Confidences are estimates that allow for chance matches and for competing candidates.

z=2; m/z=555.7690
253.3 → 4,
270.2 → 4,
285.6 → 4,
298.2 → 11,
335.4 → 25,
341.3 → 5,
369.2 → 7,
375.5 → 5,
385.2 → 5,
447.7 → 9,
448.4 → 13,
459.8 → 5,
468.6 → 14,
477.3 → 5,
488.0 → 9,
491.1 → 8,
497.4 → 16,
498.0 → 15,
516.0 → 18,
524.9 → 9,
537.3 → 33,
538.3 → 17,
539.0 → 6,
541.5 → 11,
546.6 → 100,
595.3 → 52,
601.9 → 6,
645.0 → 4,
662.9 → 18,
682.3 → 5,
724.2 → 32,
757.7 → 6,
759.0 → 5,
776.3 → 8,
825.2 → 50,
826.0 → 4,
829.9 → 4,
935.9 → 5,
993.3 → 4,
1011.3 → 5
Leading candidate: VGETEFIC[Carbamidomethyl]R
Estimated probability: 0.99
Calculated monoisotopic mass: 1109.5175 Da; Error: +5.3 ppm; Species: Trichococcus patagoniensis; Measured neutral mass: 1109.523 Da
What each peak is: y4++ at 298.2, b4-H2O at 369.2, y3 at 448.4, y8-H2O++ at 497.4, b5-H2O at 498.0, b5 at 516.0, precursor-H2O++ at 546.6, y4 at 595.3, y5 at 724.2, b7 at 776.3, y6 at 825.2, y8-H2O at 993.3, y8 at 1011.3

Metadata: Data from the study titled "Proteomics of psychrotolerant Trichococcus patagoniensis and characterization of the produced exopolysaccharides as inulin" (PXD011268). Organism: Trichococcus patagoniensis. Sample details: strain: DSM 18806T; material: cells; treatment: growth at 30 °C; extract: French press lysate, in-gel tryptic digest; fraction: gel slice b. The protein sample was treated with trypsin for digestion. Instrument used: LTQ Orbitrap. Fragmentation used: CID. Fragments were measured at unit resolution, so match them within 0.5 m/z.